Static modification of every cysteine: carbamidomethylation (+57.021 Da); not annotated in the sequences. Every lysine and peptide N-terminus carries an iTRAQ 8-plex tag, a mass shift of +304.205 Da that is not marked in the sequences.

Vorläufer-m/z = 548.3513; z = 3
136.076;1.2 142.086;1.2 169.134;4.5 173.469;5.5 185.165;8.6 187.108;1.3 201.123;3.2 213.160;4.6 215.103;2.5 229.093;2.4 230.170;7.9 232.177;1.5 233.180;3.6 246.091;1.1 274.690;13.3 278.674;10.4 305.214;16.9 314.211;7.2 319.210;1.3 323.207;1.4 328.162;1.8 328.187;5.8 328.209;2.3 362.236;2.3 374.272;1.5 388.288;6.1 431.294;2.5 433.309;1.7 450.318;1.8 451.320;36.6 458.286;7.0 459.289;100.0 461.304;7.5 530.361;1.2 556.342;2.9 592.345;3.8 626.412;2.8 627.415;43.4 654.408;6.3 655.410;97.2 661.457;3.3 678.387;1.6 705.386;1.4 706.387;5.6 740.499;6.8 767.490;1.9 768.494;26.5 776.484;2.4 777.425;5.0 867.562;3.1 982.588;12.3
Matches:
  PGPVLVDLPK 0.99
Mods: only the fixed ones
Chemical formula: C63[13C]14H131N17[15N]2O19
Calculated monoisotopic mass: 1642.0279 Da
Error: +2.5 ppm
Explained intensity: 78%
Bonds covered: 8 of 9
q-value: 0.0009
Order not shown by the fragments: P1-G2
Ions assigned: internal VL-CO (185.165) | internal VD-CO (187.108) | internal VL (213.160) | internal VD (215.103) | y2++ (274.690) | tag ion (305.214) | internal LVD (328.187) | a1 (374.272) | a2 (431.294) | y1-H2O (433.309) | y1 (451.320) | b2 (459.289) | y2-H2O (530.361) | b3 (556.342) | a4 (627.415) | b4 (655.410) | y3 (661.457) | a5 (740.499) | b5 (768.494) | y4 (776.484) | b6 (867.562) | b7 (982.588)

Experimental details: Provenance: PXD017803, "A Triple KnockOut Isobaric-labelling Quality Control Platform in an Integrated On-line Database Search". The analysed material came from Saccharomyces cerevisiae. The digestion used trypsin. The fragments were produced by HCD.